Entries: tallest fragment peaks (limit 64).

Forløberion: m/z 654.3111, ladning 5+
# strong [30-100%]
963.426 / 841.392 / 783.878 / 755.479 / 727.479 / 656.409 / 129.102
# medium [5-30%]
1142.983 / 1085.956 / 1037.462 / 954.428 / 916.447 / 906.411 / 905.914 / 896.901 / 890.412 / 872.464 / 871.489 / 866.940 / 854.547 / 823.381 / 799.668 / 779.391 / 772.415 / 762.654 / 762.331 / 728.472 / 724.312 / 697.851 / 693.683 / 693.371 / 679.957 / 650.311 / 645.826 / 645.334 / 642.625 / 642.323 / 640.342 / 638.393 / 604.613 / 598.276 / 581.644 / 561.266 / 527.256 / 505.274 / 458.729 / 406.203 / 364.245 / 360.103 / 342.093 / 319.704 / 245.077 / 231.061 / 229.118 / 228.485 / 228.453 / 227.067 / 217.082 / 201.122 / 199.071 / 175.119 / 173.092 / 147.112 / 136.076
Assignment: LVRSVTVVEDDEDEDGDDLLHHHHVSGSR (firm)
Modifications: none; Chemical formula: C135H211N43O52; Theoretical neutral mass: 3266.5188 Da; Precursor mass error: +0.1 ppm; Share of listed intensity explained: 67%; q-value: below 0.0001; Taxon: Homo sapiens; Precursor neutral mass: 3266.519 Da; Stretches of unproven order: L1-T6, D10-E12, G16-D17, S26-S28
Peak assignments: y1 (175.119) | int VT (201.122) | int ED-CO (217.082) | int ED-H2O (227.067) | int VE (229.118) | int DD (231.061) | int ED (245.077) | b6-H2O²⁺ (319.704) | int EDD-H2O (342.093) | int EDD (360.103) | y4 (406.203) | y8²⁺ (458.729) | y5 (505.274) | y9²⁺ (527.256) | y15³⁺ (561.266) | b6-H2O (638.393) | y11²⁺ (640.342) | y6 (642.323) | y17³⁺ (642.625) | b6 (656.409) | y12²⁺ (697.851) | a7 (727.479) | b7 (755.479) | y20³⁺ (762.331) | y7 (779.391) | y14²⁺ (783.878) | y15²⁺ (841.392) | b8 (854.547) | y16-H2O²⁺ (896.901) | y16²⁺ (905.914) | y16²⁺ isotope (906.411) | y8 (916.447) | y17-H2O²⁺ (954.428) | y17²⁺ (963.426) | y20²⁺ (1142.983)

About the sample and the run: The sample was sourced from Homo sapiens. Conditions of this sample: strain: HEK-293T; material: nuclear extract; extract: mNeonGreen-Trap immunoprecipitation. Digestion enzyme: trypsin. Spectra were acquired by HCD fragmentation; the instrument was Orbitrap Exploris 480.